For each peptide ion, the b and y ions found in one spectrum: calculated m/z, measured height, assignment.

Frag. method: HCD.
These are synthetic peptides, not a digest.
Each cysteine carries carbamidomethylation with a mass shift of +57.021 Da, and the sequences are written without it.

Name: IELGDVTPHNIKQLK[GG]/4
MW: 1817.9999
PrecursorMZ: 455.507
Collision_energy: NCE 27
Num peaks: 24
243.134 39 b_2
261.156 16 y_1
356.218 5 b_3
364.549 2 y_8+++
372.242 1 y_5++
374.240 8 y_2
398.231 3 y_9+++
413.239 2 b_4
497.793 38 y_7++
520.291 2 b_14+++
526.298 3 y_13+++
528.266 19 b_5
546.320 100 y_8++
596.844 27 y_9++
627.335 11 b_6
630.393 6 y_4
646.378 13 y_10++
703.891 18 y_11++
723.391 8 b_13++
732.402 58 y_12++
743.477 4 y_5
857.520 15 y_6
994.579 4 y_7
1091.632 6 y_8

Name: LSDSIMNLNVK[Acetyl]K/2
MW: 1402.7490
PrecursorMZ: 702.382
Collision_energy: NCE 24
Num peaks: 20
147.113 15 y_1
201.123 12 b_2
316.150 11 b_3
317.218 22 y_2
403.182 21 b_4
416.287 7 y_3
516.266 12 b_5
530.330 24 y_4
643.414 14 y_5
645.840 8 y_11++
647.307 5 b_6
757.457 40 y_6
761.350 3 b_7
874.434 6 b_8
888.497 100 y_7
1001.581 19 y_8
1088.613 15 y_9
1203.640 20 y_10
1257.651 5 b_11
1290.672 8 y_11

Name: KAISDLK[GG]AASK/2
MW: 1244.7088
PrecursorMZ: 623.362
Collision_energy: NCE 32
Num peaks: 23
147.113 14 y_1
200.139 18 b_2
234.145 27 y_2
305.182 15 y_3
313.223 25 b_3
376.219 27 y_4
400.255 6 b_4
506.793 2 b_9++
515.282 13 b_5
523.796 5 y_9++
550.309 4 b_10++
559.314 2 y_10++
618.357 20 y_5
628.366 10 b_6
731.441 27 y_6
846.468 24 y_7
870.504 9 b_7
933.500 100 y_8
941.541 10 b_8
1012.579 19 b_9
1046.584 76 y_9
1099.611 15 b_10
1117.621 77 y_10